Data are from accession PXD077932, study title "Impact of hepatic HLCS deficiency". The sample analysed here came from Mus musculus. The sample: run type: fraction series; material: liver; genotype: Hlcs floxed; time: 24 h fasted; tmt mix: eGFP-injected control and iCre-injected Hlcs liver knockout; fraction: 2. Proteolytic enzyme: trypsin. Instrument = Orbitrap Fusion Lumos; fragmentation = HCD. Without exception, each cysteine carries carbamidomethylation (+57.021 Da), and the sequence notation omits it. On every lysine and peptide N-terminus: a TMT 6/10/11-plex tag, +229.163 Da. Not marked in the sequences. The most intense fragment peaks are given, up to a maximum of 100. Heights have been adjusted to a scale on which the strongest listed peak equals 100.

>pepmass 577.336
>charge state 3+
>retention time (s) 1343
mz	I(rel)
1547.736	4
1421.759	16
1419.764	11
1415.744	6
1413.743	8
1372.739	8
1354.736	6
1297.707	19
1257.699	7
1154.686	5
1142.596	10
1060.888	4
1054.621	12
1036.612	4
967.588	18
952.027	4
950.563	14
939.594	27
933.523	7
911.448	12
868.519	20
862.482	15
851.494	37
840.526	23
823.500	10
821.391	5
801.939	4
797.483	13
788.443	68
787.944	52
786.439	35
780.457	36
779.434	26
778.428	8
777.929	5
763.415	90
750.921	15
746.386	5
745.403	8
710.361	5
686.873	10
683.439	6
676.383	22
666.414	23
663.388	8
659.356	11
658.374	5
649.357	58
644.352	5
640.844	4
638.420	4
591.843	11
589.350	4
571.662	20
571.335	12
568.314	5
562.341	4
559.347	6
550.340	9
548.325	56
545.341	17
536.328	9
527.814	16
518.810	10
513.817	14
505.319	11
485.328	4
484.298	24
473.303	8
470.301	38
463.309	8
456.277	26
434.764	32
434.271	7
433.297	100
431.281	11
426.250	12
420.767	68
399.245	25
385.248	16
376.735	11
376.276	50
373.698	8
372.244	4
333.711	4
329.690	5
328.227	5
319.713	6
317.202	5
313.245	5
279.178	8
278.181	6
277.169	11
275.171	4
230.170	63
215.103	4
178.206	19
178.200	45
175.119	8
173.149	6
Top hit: SRPLNAVSQDGK
How sure: 99%
Lower-ranked matches: n/a
Modified residues: only the fixed ones
Formula: C68[13C]8H130N20[15N]2O23
Share of listed intensity explained: 58%
Bond coverage: 10 of 11
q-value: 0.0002
Measured neutral mass: 1728.986 Da
Labelled peaks: 230.170 (whole tag) | 277.169 (b3-NH3++) | 317.202 (b1) | 329.690 (y4-H2O++) | 333.711 (b4-NH3++) | 373.698 (y5-NH3++) | 376.276 (y1) | 399.245 (b5++) | 426.250 (b6-NH3++) | 433.297 (y2) | 434.764 (b6++) | 456.277 (b2-NH3) | 473.303 (b2) | 484.298 (b7++) | 518.810 (b8-H2O++) | 527.814 (b8++) | 548.325 (y3) | 571.335 (p-H2O+++) | 571.662 (p-NH3+++) | 591.843 (b9++) | 640.844 (b10-NH3++) | 649.357 (b10++) | 658.374 (y4-H2O) | 659.356 (y4-NH3) | 666.414 (b4-NH3) | 676.383 (y4) | 683.439 (b4) | 745.403 (y5-H2O) | 746.386 (y5-NH3) | 763.415 (y5) | 780.457 (b5-NH3) | 797.483 (b5) | 840.526 (a6) | 851.494 (b6-NH3) | 862.482 (y6) | 868.519 (b6) | 933.523 (y7) | 939.594 (a7) | 950.563 (b7-NH3) | 967.588 (b7) | 1036.612 (b8-H2O) | 1054.621 (b8) | 1257.699 (y10) | 1297.707 (b10) | 1354.736 (b11)